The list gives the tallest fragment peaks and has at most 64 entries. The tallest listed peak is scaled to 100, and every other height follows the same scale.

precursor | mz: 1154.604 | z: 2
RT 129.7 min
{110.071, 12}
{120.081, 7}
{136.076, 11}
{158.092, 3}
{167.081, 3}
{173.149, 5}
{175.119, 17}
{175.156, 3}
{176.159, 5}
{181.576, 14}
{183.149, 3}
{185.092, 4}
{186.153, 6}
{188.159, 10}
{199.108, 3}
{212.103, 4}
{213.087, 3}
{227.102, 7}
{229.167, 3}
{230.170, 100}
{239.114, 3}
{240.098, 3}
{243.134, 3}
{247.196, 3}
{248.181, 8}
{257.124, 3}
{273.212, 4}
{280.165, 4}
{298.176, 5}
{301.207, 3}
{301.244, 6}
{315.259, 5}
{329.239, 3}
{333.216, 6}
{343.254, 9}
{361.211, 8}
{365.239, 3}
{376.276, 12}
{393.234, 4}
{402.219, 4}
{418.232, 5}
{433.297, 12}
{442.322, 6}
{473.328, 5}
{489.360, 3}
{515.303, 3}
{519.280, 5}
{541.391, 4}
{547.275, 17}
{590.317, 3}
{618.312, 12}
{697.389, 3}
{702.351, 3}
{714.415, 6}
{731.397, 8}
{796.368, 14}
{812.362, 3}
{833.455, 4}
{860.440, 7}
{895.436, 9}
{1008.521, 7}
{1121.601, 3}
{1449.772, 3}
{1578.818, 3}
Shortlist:
1. [TMT6plex]-MGEAIETTQQLYPSLLER	0.90
PTMs: a TMT 6/10/11-plex tag on the N-terminus
Chemical formula: C98[13C]4H167N24[15N]O33S
Share of listed intensity explained: 47%
Protein: Ran-binding protein 9 (Ranbp9, P69566)
Residues: 344-361
Taxon: Mus musculus
Measured neutral mass: 2307.193 Da
Annotated peaks:
imm. Y 136.076
y1-17 158.092
y1 175.119
cleaved tag 230.170
int(PSL-18) 280.165
int(PSL) 298.176
a1 333.216
b1 361.211
b2 418.232
a3 519.280
b3 547.275
a4 590.317
b4 618.312
y6-17 697.389
y6 714.415
b5 731.397
b6 860.440

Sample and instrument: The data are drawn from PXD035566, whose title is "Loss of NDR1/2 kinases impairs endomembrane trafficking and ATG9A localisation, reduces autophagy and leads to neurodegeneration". Origin (species): Mus musculus. The enzyme used for digestion was trypsin. The peptide ions were fragmented by HCD; the mass spectrometer was Orbitrap Eclipse.